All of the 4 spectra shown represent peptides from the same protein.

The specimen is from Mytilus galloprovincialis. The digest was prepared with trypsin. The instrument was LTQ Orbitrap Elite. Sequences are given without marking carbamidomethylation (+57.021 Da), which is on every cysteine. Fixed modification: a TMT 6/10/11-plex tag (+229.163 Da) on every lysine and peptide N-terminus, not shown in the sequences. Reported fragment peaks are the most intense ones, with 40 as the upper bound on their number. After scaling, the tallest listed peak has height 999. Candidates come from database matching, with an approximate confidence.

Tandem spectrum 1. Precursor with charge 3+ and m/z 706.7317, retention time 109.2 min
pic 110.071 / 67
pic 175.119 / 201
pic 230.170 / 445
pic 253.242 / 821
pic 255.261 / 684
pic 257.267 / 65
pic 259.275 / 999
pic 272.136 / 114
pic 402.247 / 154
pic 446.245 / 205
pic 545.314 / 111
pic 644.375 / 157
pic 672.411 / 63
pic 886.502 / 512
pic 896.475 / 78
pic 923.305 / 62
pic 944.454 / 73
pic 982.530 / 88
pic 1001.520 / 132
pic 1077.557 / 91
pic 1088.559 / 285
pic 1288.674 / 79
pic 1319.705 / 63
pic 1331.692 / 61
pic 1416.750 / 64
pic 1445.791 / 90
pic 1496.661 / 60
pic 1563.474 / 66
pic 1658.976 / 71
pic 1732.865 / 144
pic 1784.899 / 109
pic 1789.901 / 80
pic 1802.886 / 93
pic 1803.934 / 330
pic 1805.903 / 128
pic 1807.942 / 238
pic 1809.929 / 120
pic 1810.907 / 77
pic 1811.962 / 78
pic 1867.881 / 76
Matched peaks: [(175.119, "y1 +R"), (402.247, "y3 +IN"), (644.375, "y5 +LE"), (886.502, "y7 +LE"), (1001.520, "y8 +D"), (1088.559, "y9 +S"), (446.245, "b2 +SE"), (545.314, "b3 +V"), (272.136, "y2-17"), (230.170, "whole tag")]
Possible peptides:
* SEVQKSDLELEINR	99%

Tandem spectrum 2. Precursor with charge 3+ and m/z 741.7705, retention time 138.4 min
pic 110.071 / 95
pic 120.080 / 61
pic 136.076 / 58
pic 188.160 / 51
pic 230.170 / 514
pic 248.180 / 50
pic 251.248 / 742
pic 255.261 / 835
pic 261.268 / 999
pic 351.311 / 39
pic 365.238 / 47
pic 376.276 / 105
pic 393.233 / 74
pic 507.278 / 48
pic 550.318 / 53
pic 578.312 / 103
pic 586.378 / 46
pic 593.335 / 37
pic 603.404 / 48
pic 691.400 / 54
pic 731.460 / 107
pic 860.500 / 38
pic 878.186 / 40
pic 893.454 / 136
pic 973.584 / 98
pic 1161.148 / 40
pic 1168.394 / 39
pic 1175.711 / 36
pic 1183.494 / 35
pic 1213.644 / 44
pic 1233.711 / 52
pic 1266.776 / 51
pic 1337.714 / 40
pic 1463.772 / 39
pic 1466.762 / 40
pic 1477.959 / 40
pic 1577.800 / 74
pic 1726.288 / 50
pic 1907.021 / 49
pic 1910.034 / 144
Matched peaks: [(376.276, "y1 +K"), (603.404, "y3 +NL"), (731.460, "y4 +Q"), (860.500, "y5 +E"), (973.584, "y6 +L"), (393.233, "b1 +Y"), (507.278, "b2 +N"), (578.312, "b3 +A"), (691.400, "b4 +L"), (893.454, "b6 +SD"), (586.378, "y3-17"), (365.238, "a1"), (550.318, "a3"), (136.076, "immonium Y"), (230.170, "whole tag")]
Possible peptides:
* YNALSDKLEQNLK	99%

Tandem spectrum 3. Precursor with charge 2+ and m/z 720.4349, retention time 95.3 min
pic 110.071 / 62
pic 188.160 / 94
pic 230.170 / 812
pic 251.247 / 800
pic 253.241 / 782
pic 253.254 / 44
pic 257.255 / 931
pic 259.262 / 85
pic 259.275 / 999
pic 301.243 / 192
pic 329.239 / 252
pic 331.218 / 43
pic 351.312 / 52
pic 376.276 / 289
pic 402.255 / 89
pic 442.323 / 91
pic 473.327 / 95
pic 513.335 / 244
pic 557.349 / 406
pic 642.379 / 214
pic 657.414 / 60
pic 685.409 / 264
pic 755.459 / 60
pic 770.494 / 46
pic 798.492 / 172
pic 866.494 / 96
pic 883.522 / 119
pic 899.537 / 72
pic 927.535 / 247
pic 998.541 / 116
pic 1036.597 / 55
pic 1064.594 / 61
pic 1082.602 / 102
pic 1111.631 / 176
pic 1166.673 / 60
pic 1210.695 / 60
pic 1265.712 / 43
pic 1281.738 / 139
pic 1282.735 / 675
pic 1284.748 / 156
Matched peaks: [(376.276, "y1 +K"), (513.335, "y2 +H"), (642.379, "y3 +E"), (755.459, "y4 +L"), (883.522, "y5 +Q"), (998.541, "y6 +D"), (1111.631, "y7 +I"), (329.239, "b1 +V"), (442.323, "b2 +I"), (557.349, "b3 +D"), (685.409, "b4 +Q"), (798.492, "b5 +L"), (927.535, "b6 +E"), (1064.594, "b7 +H"), (866.494, "y5-17"), (301.243, "a1"), (657.414, "a4"), (770.494, "a5"), (899.537, "a6"), (1036.597, "a7"), (110.071, "immonium H"), (230.170, "whole tag")]
Possible peptides:
* VIDQLEHK	99%

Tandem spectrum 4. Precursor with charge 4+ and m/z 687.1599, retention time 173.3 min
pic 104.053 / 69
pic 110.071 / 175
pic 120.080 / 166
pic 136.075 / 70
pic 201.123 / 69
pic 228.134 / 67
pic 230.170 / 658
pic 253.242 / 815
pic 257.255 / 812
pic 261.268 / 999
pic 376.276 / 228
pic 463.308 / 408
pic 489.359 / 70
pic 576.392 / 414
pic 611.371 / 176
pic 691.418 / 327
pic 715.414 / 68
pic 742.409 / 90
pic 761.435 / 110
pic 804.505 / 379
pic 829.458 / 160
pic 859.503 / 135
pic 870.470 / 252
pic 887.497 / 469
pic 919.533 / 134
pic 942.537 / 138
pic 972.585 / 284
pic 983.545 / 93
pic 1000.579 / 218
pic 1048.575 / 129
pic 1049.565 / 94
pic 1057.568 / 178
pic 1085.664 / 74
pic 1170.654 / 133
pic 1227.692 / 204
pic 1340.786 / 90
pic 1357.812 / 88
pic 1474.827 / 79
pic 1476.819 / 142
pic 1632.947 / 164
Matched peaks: [(376.276, "y1 +K"), (463.308, "y2 +S"), (576.392, "y3 +L"), (691.418, "y4 +D"), (804.505, "y5 +L"), (919.533, "y6 +D"), (1048.575, "y7 +E"), (1632.947, "y10 +NLK"), (887.497, "b5"), (1000.579, "b6 +I"), (1227.692, "b8 +IN"), (1340.786, "b9 +L"), (611.371, "b3-17"), (742.409, "b4-17"), (870.470, "b5-17"), (983.545, "b6-17"), (859.503, "a5"), (972.585, "a6"), (201.123, "int(LS)"), (228.134, "int(IN)"), (715.414, "int(LKED)"), (104.053, "immonium M"), (230.170, "whole tag")]
Possible peptides:
* RLEMQIINLKEDLDLSK	99%

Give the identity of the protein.
Rootletin (MGAL_10B030738, A0A8B6DTX0).